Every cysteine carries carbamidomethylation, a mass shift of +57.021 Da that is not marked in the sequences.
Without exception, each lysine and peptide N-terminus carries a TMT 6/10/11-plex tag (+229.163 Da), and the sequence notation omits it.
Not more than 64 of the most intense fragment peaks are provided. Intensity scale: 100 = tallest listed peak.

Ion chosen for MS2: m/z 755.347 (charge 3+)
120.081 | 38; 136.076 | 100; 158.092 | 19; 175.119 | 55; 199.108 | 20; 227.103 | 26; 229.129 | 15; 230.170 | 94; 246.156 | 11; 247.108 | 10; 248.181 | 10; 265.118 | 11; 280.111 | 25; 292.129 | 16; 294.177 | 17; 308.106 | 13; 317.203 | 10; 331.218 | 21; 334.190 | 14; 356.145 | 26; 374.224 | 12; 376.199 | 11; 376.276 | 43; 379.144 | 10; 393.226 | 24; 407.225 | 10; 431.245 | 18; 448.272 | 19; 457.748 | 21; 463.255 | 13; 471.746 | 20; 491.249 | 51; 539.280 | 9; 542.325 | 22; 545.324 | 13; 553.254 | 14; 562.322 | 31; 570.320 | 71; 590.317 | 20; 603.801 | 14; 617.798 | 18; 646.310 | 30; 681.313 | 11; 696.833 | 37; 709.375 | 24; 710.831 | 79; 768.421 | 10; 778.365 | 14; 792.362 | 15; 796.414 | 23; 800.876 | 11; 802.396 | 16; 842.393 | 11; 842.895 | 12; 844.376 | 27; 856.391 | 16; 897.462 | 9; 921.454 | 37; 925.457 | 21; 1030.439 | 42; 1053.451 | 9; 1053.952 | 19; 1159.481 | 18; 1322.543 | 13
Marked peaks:
y1+ +R	175.119
y2+ +A	246.156
y3+ +F	393.226
y4+ +C	553.254
y5+ +Q	681.313
y6+ +Y	844.376
y8+ +GE	1030.439
y9+ +E	1159.481
y10+ +Y	1322.543
b1+ +S	317.203
b2+ +G	374.224
b3+ +G	431.245
b4++ +R	294.177
b6++ +PE	407.225
b7++ +E	471.746
b9++ +YE	617.798
b10++ +G	646.310
b11++ +E	710.831
b12++ +Y	792.362
b13++ +Q	856.391
y1-NH3+	158.092
y2-NH3+	229.129
y3-NH3+	376.199
b4-NH3+	570.320
b5-NH3++	334.190
b6-NH3+	796.414
b7-NH3+	925.457
int. PE-CO	199.108
int. PE	227.103
int. CF-CO	280.111
int. YQ	292.129
int. CF	308.106
int. PEE	356.145
int. CFA	379.144
F immonium	120.081
Y immonium	136.076
tag ion	230.170
Best candidate: SGGRPEEYEGEYQCFAR
Confidence: near certain, 99%
Molecular formula: C94[13C]4H143N26[15N]O33S
Theoretical neutral mass: 2263.0167 Da
From protein: Neurofascin (Nfasc, P97685)
Residues: 105-121
Neutral mass: 2263.019 Da
Order not fixed by the main ion series: P5-E6
Looks chimeric with: TCVPDMSDK, charge 2, m/z 755.89; its peaks: y1+ 376.276, b2+ 491.249, b3+ 590.317, y4+ 709.375, b5+ 802.396, y6+ 921.454

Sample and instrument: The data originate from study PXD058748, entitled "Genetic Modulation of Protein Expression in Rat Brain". The sample is from Rattus norvegicus. Recorded for this sample: material: whole brain. Digested with trypsin. For these measurements the instrument was Orbitrap Fusion and fragmentation was done by HCD.